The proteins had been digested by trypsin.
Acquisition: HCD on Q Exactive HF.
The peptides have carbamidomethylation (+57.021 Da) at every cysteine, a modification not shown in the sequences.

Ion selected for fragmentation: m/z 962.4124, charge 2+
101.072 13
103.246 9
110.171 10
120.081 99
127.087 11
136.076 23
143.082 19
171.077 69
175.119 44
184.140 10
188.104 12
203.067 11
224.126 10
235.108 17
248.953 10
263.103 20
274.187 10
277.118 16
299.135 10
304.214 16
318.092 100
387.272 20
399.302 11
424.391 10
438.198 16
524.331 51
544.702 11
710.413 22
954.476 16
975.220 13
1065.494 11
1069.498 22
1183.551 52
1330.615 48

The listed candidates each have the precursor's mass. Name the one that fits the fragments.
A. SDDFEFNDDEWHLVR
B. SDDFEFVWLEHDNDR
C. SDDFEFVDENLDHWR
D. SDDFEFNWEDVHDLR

Answer: A (SDDFEFNDDEWHLVR). Ion matches (b and y): 11 for A, 5 for B, 5 for C and 6 for D.

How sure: high, 99%
Interpreted peaks:
175.119  y1+ +R
274.187  y2+ +V
387.272  y3+ +L
524.331  y4+ +H
710.413  y5+ +W
954.476  y7+ +DE
1069.498  y8+ +D
1183.551  y9+ +N
1330.615  y10+ +F
203.067  b2+ +SD
318.092  b3+ +D
235.108  internal DF-CO
263.103  internal DF
277.118  internal FE
120.081  immonium F